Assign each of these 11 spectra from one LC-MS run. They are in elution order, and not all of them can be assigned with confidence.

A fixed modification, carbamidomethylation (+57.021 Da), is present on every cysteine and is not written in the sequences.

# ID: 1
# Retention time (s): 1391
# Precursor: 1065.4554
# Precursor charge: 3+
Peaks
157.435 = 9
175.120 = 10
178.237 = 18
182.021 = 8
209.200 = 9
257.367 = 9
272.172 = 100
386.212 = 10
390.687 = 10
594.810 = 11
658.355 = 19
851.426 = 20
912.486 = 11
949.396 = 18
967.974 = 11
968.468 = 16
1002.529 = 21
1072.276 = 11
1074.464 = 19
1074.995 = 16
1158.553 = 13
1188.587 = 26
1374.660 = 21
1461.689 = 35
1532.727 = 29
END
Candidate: KLSSS(ph)ES(ph)PAPDTGSSAASGEADTSRPGTQQK - very low; KLSS(ph)SES(ph)PAPDTGSSAASGEADTSRPGTQQK - very low; KLS(ph)SSES(ph)PAPDTGSSAASGEADTSRPGTQQK - very low; KLSS(ph)S(ph)ESPAPDTGSSAASGEADTSRPGTQQK - very low
These differ only in where the modification sits.
Assignments for the first candidate: y11(2+) at 594.810; y6 at 658.355; b9-H3PO4 at 949.396; y20(2+) at 968.468; y9 at 1002.529; y24(2+) at 1158.553; y11 at 1188.587; y13 at 1374.660; y14 at 1461.689; y15 at 1532.727

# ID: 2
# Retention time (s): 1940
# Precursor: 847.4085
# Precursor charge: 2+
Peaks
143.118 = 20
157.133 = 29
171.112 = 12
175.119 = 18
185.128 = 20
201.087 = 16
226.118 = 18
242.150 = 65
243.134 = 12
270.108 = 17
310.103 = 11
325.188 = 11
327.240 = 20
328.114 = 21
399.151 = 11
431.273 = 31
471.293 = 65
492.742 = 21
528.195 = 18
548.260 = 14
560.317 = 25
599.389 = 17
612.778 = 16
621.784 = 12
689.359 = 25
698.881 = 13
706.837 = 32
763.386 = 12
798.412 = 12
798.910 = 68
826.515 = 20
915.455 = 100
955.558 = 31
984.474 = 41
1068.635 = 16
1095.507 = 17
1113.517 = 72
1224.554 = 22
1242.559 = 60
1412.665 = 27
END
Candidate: AES(ph)EELEVQKPQVK - high
Calculated mass: 1692.7971 Da | Intensity explained: 21% | Cleavages seen: 6 of 13 | Residues whose order the peaks leave open: A1-E2, S3-E5, V8-Q9, P11-K14
Assignments: b2 at 201.087; b3-H3PO4 at 270.108; internal PQV at 325.188; b4-H3PO4 at 399.151; y4 at 471.293; b5-H3PO4 at 528.195; y5 at 599.389; precursor-H3PO4(2+) at 798.412; y7 at 826.515; y8 at 955.558; y9 at 1068.635

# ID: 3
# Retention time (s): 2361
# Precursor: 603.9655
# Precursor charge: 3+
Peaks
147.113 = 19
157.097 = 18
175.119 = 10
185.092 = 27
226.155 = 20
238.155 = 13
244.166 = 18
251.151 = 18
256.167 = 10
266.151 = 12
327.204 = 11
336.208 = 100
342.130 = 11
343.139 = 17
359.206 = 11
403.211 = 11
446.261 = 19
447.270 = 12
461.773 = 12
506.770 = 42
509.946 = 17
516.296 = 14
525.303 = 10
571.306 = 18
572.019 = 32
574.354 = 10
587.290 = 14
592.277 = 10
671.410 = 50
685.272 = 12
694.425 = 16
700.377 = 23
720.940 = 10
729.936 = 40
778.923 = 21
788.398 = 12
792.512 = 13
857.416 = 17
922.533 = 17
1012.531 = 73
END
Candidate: SPS(ph)PVHLPEDPKVAEK - medium; S(ph)PSPVHLPEDPKVAEK - very low
These differ only in where the modification sits.
Assignments for the first candidate: y1 at 147.113; a2 at 157.097; b2 at 185.092; internal PK at 226.155; internal HL at 251.151; y6-H2O(2+) at 327.204; y6(2+) at 336.208; internal PED at 342.130; b6(2+) at 343.139; y4 at 446.261; internal PVHL at 447.270; y9(2+) at 506.770; internal PKVAE at 525.303; precursor-H3PO4(3+) at 571.306; y5 at 574.354; b6-H3PO4 at 587.290; y6 at 671.410; b6 at 685.272; b7-H3PO4 at 700.377; y9 at 1012.531

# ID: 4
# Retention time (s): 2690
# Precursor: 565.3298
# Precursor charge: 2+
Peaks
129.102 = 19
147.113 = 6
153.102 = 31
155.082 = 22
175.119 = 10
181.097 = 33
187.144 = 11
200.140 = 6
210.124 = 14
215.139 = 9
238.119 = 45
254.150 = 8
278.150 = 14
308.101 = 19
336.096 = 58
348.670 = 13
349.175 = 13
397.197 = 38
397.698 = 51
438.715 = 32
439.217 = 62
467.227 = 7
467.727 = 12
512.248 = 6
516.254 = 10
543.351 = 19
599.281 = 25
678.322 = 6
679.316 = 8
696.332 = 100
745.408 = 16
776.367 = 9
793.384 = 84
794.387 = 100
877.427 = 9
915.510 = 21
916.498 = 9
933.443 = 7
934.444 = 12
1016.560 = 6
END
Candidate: LTGISDPVTVK - fairly high
Calculated mass: 1128.6390 Da | Intensity explained: 12% | Cleavages seen: 5 of 10 | Residues whose order the peaks leave open: G3-I4, S5-D6, P7-V10
Assignments: y1-H2O at 129.102; y1 at 147.113; a2 at 187.144; b2 at 215.139; b3-H2O at 254.150; y5 at 543.351; y7 at 745.408; y9 at 915.510; y10 at 1016.560

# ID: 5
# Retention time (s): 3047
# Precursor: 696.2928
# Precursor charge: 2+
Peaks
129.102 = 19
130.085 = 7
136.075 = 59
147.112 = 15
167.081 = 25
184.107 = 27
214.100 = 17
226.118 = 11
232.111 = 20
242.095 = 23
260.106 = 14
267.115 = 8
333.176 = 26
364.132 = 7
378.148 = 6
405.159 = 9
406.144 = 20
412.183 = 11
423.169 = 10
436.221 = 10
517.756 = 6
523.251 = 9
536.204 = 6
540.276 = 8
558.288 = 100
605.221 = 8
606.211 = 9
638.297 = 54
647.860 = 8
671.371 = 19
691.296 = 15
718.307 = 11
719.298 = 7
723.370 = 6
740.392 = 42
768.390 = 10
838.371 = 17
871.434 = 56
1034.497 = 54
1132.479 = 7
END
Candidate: QMYMS(ph)LPQGEK - high
Calculated mass: 1390.5662 Da | Intensity explained: 71% | Cleavages seen: 7 of 10 | Residues whose order the peaks leave open: Q1-M2, P7-Q8, G9-E10
Assignments: y1-H2O at 129.102; y1-NH3 at 130.085; Imm-Y at 136.075; y1 at 147.112; internal PQ at 226.118; a2 at 232.111; b2-H2O at 242.095; b2 at 260.106; y3 at 333.176; b3-H2O at 405.159; b3-NH3 at 406.144; internal PQGE at 412.183; b3 at 423.169; y8-H3PO4(2+) at 436.221; y9-H3PO4(2+) at 517.756; b4-H2O at 536.204; y5-H2O at 540.276; y5 at 558.288; y6 at 671.371; y7-H3PO4 at 740.392; y7 at 838.371; y8-H3PO4 at 871.434; y9-H3PO4 at 1034.497; y9 at 1132.479

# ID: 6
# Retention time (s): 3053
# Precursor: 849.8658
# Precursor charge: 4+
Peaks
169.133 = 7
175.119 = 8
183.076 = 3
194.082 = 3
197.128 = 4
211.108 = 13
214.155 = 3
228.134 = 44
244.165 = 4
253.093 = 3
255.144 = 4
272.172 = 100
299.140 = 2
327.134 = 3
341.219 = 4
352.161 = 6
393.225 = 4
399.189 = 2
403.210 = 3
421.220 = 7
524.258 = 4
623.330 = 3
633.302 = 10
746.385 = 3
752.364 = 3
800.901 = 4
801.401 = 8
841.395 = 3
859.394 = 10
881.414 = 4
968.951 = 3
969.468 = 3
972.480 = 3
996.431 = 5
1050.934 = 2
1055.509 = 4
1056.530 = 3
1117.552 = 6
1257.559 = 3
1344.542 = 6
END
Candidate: VQIPVS(ph)HPDPEPVSDNEDDSYDEEVHDPR - low; VQIPVSHPDPEPVS(ph)DNEDDSYDEEVHDPR - very low; VQIPVSHPDPEPVSDNEDDS(ph)YDEEVHDPR - very low
These differ only in where the modification sits.
Assignments for the first candidate: internal PV-CO at 169.133; y1 at 175.119; internal PV at 197.128; b2-NH3 at 211.108; b2 at 228.134; internal HD at 253.093; y2-NH3 at 255.144; y2 at 272.172; b3 at 341.219; internal VHD at 352.161; internal PVSD at 399.189; y4 at 524.258; y5 at 623.330; y6 at 752.364; b7 at 841.395; y7 at 881.414; y8 at 996.431; y11-NH3 at 1344.542

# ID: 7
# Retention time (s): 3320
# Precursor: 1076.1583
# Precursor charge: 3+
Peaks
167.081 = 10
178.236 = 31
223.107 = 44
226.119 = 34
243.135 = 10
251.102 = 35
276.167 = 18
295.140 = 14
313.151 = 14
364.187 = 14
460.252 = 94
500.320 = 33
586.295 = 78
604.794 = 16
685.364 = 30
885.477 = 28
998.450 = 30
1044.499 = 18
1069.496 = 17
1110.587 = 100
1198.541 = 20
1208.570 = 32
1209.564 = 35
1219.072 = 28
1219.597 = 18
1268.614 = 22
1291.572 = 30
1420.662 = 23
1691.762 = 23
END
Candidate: SYLEEAPERSEGVQDAQEPQSLVGS(ph)PSTR - fairly high
Calculated mass: 3225.4463 Da | Intensity explained: 73% | Cleavages seen: 7 of 28 | Residues whose order the peaks leave open: S1-Y2, E4-P7, E8-E11, G12-E18, P19-S25, P26-S27, T28-R29
Assignments: a2 at 223.107; internal PQ at 226.119; internal LE at 243.135; b2 at 251.102; y2 at 276.167; internal PQS-H2O at 295.140; internal PQS at 313.151; b3 at 364.187; y4 at 460.252; y6-H3PO4 at 586.295; y11(2+) at 604.794; y7-H3PO4 at 685.364; y9-H3PO4 at 885.477; y11-H3PO4 at 1110.587; y11 at 1208.570; y11 13C at 1209.564; y22(2+) at 1219.072; b11 at 1291.572

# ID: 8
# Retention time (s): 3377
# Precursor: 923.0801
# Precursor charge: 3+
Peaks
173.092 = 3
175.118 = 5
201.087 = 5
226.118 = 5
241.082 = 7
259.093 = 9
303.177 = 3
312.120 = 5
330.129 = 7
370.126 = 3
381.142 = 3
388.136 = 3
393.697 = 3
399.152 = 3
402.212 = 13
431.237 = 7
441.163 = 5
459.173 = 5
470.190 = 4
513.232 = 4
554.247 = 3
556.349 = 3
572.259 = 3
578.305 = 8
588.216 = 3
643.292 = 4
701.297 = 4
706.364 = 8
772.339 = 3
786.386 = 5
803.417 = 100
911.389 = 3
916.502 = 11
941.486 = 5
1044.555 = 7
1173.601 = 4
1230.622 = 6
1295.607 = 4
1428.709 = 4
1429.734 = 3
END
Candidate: EAEEELAASGGQS(ph)PTGEQIPQFQQR - medium; EAEEELAAS(ph)GGQSPTGEQIPQFQQR - very low
These differ only in where the modification sits.
Assignments for the first candidate: a2 at 173.092; y1 at 175.118; b2 at 201.087; internal PQ at 226.118; internal EE-H2O at 241.082; internal EE at 259.093; y2 at 303.177; b3-H2O at 312.120; b3 at 330.129; internal EEE-H2O at 370.126; internal EEE at 388.136; y6-NH3(2+) at 393.697; y6(2+) at 402.212; y3 at 431.237; b4-H2O at 441.163; b4 at 459.173; internal PTGEQ at 513.232; y4 at 578.305; b5 at 588.216; b6 at 701.297; y5 at 706.364; b7 at 772.339; y6-NH3 at 786.386; y6 at 803.417; y7 at 916.502; y8 at 1044.555; y9 at 1173.601; y10 at 1230.622; y12 at 1428.709

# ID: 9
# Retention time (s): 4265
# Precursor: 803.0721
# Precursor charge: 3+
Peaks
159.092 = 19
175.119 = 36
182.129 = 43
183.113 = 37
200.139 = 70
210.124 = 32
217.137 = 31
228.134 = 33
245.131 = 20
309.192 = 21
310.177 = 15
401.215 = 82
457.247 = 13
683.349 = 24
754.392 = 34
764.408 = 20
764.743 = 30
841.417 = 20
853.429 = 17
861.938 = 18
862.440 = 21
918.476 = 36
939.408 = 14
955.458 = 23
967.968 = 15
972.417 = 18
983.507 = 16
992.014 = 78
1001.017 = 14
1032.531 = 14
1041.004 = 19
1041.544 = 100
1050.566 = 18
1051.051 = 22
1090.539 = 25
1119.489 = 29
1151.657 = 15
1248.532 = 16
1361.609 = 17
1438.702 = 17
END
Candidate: QVVFLQRPVTWNSAAQT(ph)PER - high
Calculated mass: 2406.1845 Da | Intensity explained: 66% | Cleavages seen: 4 of 19 | Residues whose order the peaks leave open: Q1-V2, F4-T17, P18-E19
Assignments: Imm-W at 159.092; y1 at 175.119; a2 at 200.139; b2-H2O at 210.124; b2 at 228.134; b3-H2O at 309.192; b3-NH3 at 310.177; y3 at 401.215; b4-NH3 at 457.247; y6-H3PO4 at 683.349; y7-H3PO4 at 754.392; y8-H3PO4 at 841.417; y15-H3PO4(2+) at 861.938; y15-H3PO4(2+) 13C at 862.440; y16-H3PO4(2+) at 918.476; y9-H3PO4 at 955.458; y17-H3PO4(2+) at 992.014; y17(2+) at 1041.004; y18-H3PO4(2+) at 1041.544; y18(2+) at 1090.539; b10-NH3 at 1151.657; y13-H3PO4 at 1438.702

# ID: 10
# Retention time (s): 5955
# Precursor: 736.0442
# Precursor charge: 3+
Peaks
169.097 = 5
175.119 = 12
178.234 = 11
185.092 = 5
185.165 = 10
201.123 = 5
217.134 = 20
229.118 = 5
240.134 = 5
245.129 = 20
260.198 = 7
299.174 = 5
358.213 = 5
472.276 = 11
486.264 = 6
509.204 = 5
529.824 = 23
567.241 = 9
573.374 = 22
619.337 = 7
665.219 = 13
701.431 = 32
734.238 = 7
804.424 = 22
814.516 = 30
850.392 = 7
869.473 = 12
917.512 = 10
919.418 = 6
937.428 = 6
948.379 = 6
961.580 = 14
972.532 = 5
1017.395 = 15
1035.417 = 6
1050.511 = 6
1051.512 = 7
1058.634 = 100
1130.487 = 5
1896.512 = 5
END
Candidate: (pyro)-QKS(ph)EEPSVSLPFLQTALLR - high
Calculated mass: 2205.1083 Da | Intensity explained: 74% | Cleavages seen: 10 of 18 | Residues whose order the peaks leave open: Q1-K2, S3-E5, P6-V8, T15-L18
Assignments: y1 at 175.119; internal PS at 185.092; internal SL at 201.123; internal PF-CO at 217.134; b2 at 240.134; internal PF at 245.129; internal LPF at 358.213; b9-H2O(2+) at 509.204; y9(2+) at 529.824; b5-H3PO4 at 567.241; y5 at 573.374; b5 at 665.219; y6 at 701.431; y7 at 814.516; b8-H3PO4 at 850.392; b9-H3PO4 at 937.428; b8 at 948.379; y8 at 961.580; b9-H2O at 1017.395; b9 at 1035.417; b10-H3PO4 at 1050.511; b10-H3PO4 13C at 1051.512; y9 at 1058.634; b10-H2O at 1130.487

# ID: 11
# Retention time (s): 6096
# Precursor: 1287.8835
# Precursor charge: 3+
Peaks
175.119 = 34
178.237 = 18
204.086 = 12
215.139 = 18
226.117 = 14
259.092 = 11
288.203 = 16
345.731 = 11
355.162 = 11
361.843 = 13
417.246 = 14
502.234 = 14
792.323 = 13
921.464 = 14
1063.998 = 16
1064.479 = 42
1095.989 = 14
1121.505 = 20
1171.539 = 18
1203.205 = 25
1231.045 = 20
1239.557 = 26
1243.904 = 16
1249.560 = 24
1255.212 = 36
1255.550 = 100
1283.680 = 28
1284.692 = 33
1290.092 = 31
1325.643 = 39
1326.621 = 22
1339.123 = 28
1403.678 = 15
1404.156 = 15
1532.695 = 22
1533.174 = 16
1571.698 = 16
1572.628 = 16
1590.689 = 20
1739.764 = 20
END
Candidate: S(ph)AKDSDDEEEVVHVDRDHFMDEFFEQVEEIR - medium; SAKDS(ph)DDEEEVVHVDRDHFMDEFFEQVEEIR - very low
These differ only in where the modification sits.
Assignments for the first candidate: y1 at 175.119; y2 at 288.203; y3 at 417.246; y16(2+) at 1063.998; y17(2+) at 1121.505; y19-NH3(2+) at 1231.045; y19(2+) at 1239.557; precursor-H3PO4(3+) at 1255.212; precursor-H3PO4(3+) 13C at 1255.550; y10 at 1325.643; y12 at 1571.698; y28-NH3(2+) at 1739.764

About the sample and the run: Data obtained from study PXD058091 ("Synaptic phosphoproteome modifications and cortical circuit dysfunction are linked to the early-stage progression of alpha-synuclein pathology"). The sample is from Mus musculus. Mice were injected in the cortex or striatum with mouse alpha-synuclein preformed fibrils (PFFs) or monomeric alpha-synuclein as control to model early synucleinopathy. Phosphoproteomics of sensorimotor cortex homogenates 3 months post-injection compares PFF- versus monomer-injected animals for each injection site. The sample: strain: C57; material: sensorimotor cortex homogenate; treatment: monomeric alpha-synuclein (control); time: 3 months post-injection; extract: phosphopeptide enrichment (PolyMAC). Proteolysis was carried out with trypsin. For these measurements the instrument was Orbitrap Fusion Lumos and fragmentation was done by HCD.